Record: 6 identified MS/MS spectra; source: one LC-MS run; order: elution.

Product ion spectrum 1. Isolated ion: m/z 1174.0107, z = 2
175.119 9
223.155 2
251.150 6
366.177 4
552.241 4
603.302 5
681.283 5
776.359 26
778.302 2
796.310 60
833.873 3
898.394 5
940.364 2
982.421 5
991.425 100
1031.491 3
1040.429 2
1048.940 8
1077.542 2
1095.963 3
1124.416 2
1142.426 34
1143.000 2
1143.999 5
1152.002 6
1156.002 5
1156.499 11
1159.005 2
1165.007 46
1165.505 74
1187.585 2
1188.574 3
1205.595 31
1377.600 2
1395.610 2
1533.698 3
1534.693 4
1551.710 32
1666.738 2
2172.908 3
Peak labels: 175.119 is y1; 1077.542 is y11; 1205.595 is y12; 603.302 is y12++; 1551.710 is y16; 776.359 is y16++; 1666.738 is y17; 833.873 is y17++; 898.394 is y18++; 991.425 is y20++; 1048.940 is y21++; 251.150 is b2; 366.177 is b3; 552.241 is b5; 681.283 is b6; 796.310 is b7; 940.364 is b9; 1142.426 is b11; 2172.908 is b22; 1187.585 is y12-H2O; 1188.574 is y12-NH3; 1533.698 is y16-H2O; 1534.693 is y16-NH3; 982.421 is y20-H2O++; 1040.429 is y21-NH3++; 778.302 is b7-H2O; 1124.416 is b11-H2O; 223.155 is a2; 1165.007 is prec-H2O++; 1165.505 is prec-NH3++
ID: HLDGEEDGSSDQSQASGTTGGRR [strong, 90%]
Molecular formula: C89H143N33O42; Precursor mass error: +0.0 ppm

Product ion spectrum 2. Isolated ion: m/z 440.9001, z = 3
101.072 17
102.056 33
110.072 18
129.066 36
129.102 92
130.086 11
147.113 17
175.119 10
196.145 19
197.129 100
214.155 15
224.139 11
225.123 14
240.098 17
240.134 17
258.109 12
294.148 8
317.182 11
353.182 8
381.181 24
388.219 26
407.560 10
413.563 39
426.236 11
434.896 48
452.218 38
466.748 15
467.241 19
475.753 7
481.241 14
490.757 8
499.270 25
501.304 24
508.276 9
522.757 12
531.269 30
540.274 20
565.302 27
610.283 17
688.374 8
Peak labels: 147.113 is y1; 294.148 is y2; 381.181 is y3; 452.218 is y4; 565.302 is y5; 475.753 is y8++; 540.274 is y9++; 129.102 is y1-H2O; 130.086 is y1-NH3; 317.182 is y3-CH4SO; 388.219 is y4-CH4SO; 501.304 is y5-CH4SO; 466.748 is y8-H2O++; 467.241 is y8-NH3++; 508.276 is y9-CH4SO++; 531.269 is y9-H2O++; 224.139 is b2-H2O; 225.123 is b2-NH3; 353.182 is b3-H2O; 481.241 is b4-H2O; 610.283 is b5-H2O; 426.236 is b7-H2O++; 101.072 is a1; 214.155 is a2; 434.896 is prec-H2O+++; 240.098 is int(EQ-H2O); 258.109 is int(EQ); 102.056 is Imm-E
ID: QIEQEKLASM(+15.99)K [very strong, 99%]
Molecular formula: C55H97N15O20S; Precursor mass error: +2.2 ppm

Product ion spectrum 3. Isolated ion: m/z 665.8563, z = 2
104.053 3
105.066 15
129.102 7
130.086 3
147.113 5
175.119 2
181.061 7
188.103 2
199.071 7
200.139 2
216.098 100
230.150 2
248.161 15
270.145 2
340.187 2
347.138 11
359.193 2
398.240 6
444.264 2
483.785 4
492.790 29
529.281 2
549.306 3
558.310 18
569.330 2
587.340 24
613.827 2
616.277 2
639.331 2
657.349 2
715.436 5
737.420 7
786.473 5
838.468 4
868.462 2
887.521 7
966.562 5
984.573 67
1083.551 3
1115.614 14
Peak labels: 147.113 is y1; 248.161 is y2; 587.340 is y5; 715.436 is y6; 786.473 is y7; 887.521 is y8; 444.264 is y8++; 984.573 is y9; 492.790 is y9++; 1115.614 is y10; 558.310 is y10++; 216.098 is b2; 347.138 is b3; 616.277 is b6; 1083.551 is b10; 129.102 is y1-H2O; 130.086 is y1-NH3; 230.150 is y2-H2O; 359.193 is y3-H2O; 569.330 is y5-H2O; 966.562 is y9-H2O; 483.785 is y9-H2O++; 549.306 is y10-H2O++; 613.827 is y11-NH3++; 199.071 is b2-NH3; 188.103 is a2; 657.349 is prec-NH3++; 200.139 is int(AK); 270.145 is int(PTA); 340.187 is int(PLE); 398.240 is int(PTAK); 104.053 is Imm-M
ID: SQMPTAKPLETK [very strong, 99%]
Molecular formula: C57H99N15O19S; Precursor mass error: +1.4 ppm

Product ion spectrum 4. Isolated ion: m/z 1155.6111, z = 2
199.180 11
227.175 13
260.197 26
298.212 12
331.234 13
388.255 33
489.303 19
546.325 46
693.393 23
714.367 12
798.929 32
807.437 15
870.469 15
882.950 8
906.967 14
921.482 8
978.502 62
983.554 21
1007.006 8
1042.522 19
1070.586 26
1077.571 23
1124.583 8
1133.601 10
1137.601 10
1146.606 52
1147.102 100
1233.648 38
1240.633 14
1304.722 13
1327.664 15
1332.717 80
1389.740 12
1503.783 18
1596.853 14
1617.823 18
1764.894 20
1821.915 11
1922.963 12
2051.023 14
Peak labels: 260.197 is y2; 331.234 is y3; 388.255 is y4; 489.303 is y5; 546.325 is y6; 693.393 is y7; 807.437 is y8; 921.482 is y9; 978.502 is y10; 1077.571 is y11; 1240.633 is y12; 1327.664 is y13; 1596.853 is y15; 798.929 is y15++; 906.967 is y17++; 1007.006 is y19++; 1042.522 is y20++; 227.175 is b2; 298.212 is b3; 714.367 is b7; 870.469 is b8; 983.554 is b9; 1070.586 is b10; 1233.648 is b11; 1332.717 is b12; 1389.740 is b13; 1503.783 is b14; 1617.823 is b15; 1764.894 is b16; 882.950 is b16++; 1821.915 is b17; 1922.963 is b18; 2051.023 is b20; 199.180 is a2; 1304.722 is a12; 1146.606 is prec-H2O++; 1147.102 is prec-NH3++
ID: ILAAETDRLSYVGNNFGTGALK [very strong, 99%]
Molecular formula: C102H164N28O33; Precursor mass error: +2.6 ppm

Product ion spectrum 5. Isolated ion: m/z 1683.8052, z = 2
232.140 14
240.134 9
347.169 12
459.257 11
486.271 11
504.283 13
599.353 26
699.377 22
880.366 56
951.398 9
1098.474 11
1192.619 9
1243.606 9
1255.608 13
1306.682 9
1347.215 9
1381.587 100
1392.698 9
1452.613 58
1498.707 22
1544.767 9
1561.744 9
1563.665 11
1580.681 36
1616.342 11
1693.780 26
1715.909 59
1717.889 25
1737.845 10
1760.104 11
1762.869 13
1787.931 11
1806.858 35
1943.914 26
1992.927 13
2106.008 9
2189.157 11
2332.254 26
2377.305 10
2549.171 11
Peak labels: 232.140 is y2; 347.169 is y3; 880.366 is y7; 951.398 is y8; 1098.474 is y9; 1381.587 is y12; 1452.613 is y13; 1580.681 is y14; 1693.780 is y15; 1806.858 is y16; 1992.927 is y17; 2106.008 is y18; 1563.665 is y14-NH3; 1243.606 is b12-H2O; 240.134 is int(APA)
ID: FSLEALTGPDTELWLIQAPADFAPEC(+57.02)FN(+0.98)GR [strong, 90%]
Molecular formula: C153H224N36O48S; Precursor mass error: +1.3 ppm

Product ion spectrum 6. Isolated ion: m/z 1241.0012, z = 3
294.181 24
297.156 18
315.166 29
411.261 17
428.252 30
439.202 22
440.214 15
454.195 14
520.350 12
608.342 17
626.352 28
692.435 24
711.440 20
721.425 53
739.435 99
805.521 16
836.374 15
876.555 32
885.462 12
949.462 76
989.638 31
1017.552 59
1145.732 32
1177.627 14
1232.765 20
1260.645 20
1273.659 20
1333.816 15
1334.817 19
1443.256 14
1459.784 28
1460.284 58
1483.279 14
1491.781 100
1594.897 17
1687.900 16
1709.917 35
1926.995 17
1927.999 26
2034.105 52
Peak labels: 294.181 is y2; 520.350 is y4; 692.435 is y6; 805.521 is y7; 876.555 is y8; 989.638 is y9; 1145.732 is y11; 1232.765 is y12; 1333.816 is y13; 1594.897 is y15; 1709.917 is y16; 2034.105 is y20; 1017.552 is y20++; 1443.256 is y27++; 1491.781 is y28++; 315.166 is b3; 428.252 is b4; 626.352 is b6; 739.435 is b7; 1177.627 is b11; 1687.900 is b15; 1459.784 is y28-CH4SO++; 1483.279 is y28-NH3++; 297.156 is b3-H2O; 608.342 is b6-H2O; 721.425 is b7-H2O; 711.440 is a7; 439.202 is int(PPPM(+15.99)); 440.214 is int(PAGVD); 1334.817 is y13 13C; 1460.284 is y28-CH4SO++ 13C
ID: VSQLPTLPPPM(+15.99)PWNLPAGVDC(+57.02)TTSGVLALTALLFK [very strong, 99%]
Molecular formula: C171H274N40O48S2; Precursor mass error: +4.0 ppm

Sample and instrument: Species: Homo sapiens. Conditions of this sample: strain: HEK293T; material: cells; treatment: MAGED2 wild type bait; genotype: MAGED2 wild type. Proteolysis: trypsin. Frag. method: HCD.